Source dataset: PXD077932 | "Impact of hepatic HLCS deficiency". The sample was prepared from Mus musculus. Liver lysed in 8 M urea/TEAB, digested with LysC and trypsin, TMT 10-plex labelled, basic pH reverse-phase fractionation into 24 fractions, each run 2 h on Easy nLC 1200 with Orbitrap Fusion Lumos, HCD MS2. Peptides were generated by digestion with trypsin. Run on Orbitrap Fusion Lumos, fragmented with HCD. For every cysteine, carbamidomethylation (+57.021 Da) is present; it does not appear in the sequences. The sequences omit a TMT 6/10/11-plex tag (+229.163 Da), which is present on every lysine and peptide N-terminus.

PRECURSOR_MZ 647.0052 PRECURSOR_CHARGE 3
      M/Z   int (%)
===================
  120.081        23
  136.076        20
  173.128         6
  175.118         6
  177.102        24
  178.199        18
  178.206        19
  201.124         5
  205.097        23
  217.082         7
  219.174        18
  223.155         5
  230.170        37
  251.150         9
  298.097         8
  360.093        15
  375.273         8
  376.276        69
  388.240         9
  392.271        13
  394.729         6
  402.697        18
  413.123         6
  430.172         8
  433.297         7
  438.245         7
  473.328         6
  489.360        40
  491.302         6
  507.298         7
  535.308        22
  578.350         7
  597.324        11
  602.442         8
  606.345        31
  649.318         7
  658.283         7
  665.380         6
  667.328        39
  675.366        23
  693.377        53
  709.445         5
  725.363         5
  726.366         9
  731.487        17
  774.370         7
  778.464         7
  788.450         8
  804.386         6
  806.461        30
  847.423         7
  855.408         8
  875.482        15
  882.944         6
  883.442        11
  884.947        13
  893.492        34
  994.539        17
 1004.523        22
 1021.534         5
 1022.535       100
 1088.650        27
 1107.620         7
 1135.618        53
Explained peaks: -
Candidates: unassigned
Neutral mass: 1937.994 Da